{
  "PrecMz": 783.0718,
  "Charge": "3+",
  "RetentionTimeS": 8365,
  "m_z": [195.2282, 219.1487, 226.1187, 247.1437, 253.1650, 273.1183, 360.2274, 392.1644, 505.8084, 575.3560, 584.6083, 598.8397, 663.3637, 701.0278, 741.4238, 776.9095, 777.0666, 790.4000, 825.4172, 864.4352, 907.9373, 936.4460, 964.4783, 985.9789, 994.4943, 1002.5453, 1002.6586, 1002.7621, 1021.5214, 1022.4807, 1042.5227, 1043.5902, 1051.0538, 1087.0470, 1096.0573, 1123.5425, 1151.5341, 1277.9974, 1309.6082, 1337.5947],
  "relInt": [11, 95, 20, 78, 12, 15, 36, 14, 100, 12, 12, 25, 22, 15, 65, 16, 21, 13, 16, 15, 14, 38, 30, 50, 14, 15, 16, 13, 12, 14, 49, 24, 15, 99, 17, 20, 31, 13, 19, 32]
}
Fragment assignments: y8²⁺ = 505.8084, b20²⁺ = 1087.0470, a2 = 219.1487, b2 = 247.1437, y6 = 741.4238, y18-NH3²⁺ = 985.9789, y19-NH3²⁺ = 1042.5227, y17-NH3²⁺ = 936.4460, b3 = 360.2274, b13 = 1337.5947, b11 = 1151.5341, b18-NH3²⁺ = 964.4783, y10²⁺ = 598.8397, y11²⁺ = 663.3637, precursor-H2O³⁺ = 777.0666, PQ internal = 226.1187, a11 = 1123.5425, a13 = 1309.6082, y19³⁺ = 701.0278, y2-NH3 = 273.1183, b17-NH3²⁺ = 907.9373, y18²⁺ = 994.4943, b10 = 1022.4807
Call: FVLVGSGNPEEGELRPQLLDR with a sodium ion in place of a proton (+21.982 Da); the site is not settled, probability 40%; alternatively something else, probability 60%

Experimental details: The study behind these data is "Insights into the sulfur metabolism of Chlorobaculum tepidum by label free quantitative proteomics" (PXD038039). Material from Chlorobaculum tepidum TLS was analysed. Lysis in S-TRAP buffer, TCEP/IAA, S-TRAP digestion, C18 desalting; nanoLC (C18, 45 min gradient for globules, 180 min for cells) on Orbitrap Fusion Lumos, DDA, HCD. Recorded for this sample: material: whole cell lysate; time: 40 hours post incubation. The digestion used trypsin. Precursors were fragmented using HCD.